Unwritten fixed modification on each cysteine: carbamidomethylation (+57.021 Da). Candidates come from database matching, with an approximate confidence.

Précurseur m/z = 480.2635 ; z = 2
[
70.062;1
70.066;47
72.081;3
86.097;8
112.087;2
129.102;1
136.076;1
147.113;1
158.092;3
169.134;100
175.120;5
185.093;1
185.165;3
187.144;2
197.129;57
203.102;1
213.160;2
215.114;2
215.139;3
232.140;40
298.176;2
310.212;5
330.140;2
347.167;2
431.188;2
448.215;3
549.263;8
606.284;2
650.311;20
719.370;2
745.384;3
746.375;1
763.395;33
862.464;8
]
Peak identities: 175.120 = y1 +R | 232.140 = y2 +G | 347.167 = y3 +D | 448.215 = y4 +T | 549.263 = y5 +T | 650.311 = y6 +T | 763.395 = y7 +L | 862.464 = y8 +V | 197.129 = b2 +PV | 310.212 = b3 +L | 158.092 = y1-NH3 | 215.114 = y2-NH3 | 330.140 = y3-NH3 | 431.188 = y4-NH3 | 745.384 = y7-H2O | 746.375 = y7-NH3 | 169.134 = a2 | 185.093 = internal-TT-H2O | 185.165 = internal-VL-CO | 187.144 = internal-LT-CO | 203.102 = internal-TT | 213.160 = internal-VL | 215.139 = internal-LT | 70.066 = Imm-P | 72.081 = Imm-V | 86.097 = Imm-L/I | 112.087 = Imm-R-NH3
Peptide candidates:
1. PVLTTTDGR (very strong, 99%)
Modified residues: none | Monoisotopic mass: 958.5084 Da | Error: +4.3 ppm | Matched intensity: 97% | Protein: Small ribosomal subunit protein eS4 (rps-4, Q9N3X2) | Protein positions: 136-144 | Taxon: Caenorhabditis elegans | Termini: one end was not made by the enzyme | Order taken from the database: none

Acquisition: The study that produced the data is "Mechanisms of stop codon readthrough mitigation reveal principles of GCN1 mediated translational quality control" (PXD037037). Species in the dataset: Caenorhabditis elegans and Homo sapiens. Protease for the digest: trypsin. Note that the data were acquired on Q Exactive HF with HCD fragmentation.